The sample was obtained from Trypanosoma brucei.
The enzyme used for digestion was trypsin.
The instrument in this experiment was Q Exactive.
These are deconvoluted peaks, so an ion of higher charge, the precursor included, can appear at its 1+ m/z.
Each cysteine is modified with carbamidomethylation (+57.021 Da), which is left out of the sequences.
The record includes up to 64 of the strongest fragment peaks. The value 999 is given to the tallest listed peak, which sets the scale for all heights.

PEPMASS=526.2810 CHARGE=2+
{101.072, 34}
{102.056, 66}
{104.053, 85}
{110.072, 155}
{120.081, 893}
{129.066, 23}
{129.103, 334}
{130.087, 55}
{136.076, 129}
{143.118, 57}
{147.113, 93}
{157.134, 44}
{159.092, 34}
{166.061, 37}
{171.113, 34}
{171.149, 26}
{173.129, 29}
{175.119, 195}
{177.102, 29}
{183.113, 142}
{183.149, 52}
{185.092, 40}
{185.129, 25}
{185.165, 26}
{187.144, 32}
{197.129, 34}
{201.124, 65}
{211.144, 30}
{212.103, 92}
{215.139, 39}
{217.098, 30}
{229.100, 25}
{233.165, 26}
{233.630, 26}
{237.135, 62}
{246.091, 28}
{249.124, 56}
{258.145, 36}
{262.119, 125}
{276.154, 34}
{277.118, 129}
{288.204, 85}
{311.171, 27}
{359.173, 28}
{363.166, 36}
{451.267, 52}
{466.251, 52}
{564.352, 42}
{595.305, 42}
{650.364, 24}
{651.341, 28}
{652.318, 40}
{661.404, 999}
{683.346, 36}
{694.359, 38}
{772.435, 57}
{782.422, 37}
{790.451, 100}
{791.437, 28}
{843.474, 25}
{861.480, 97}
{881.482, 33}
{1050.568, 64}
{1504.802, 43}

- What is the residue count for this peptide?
  Peptide length = 9 residues.

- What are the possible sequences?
  1. GGFEPLYLR, probability 99%

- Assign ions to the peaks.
  - immonium E, 102.056
- immonium F, 120.081
- immonium Y, 136.076
- y1, 175.119
- internal PL-CO, 183.149
- internal PL, 211.144
- internal FE-CO, 249.124
- b3, 262.119
- internal FE, 277.118
- y2, 288.204
- y3, 451.267
- y4, 564.352
- y5, 661.404
- y6-H2O, 772.435
- y6, 790.451

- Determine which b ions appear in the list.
  b3.

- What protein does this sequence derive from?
  RNA cytidine acetyltransferase (Tb05.3C6.740, Q582B4), residues 744 to 752.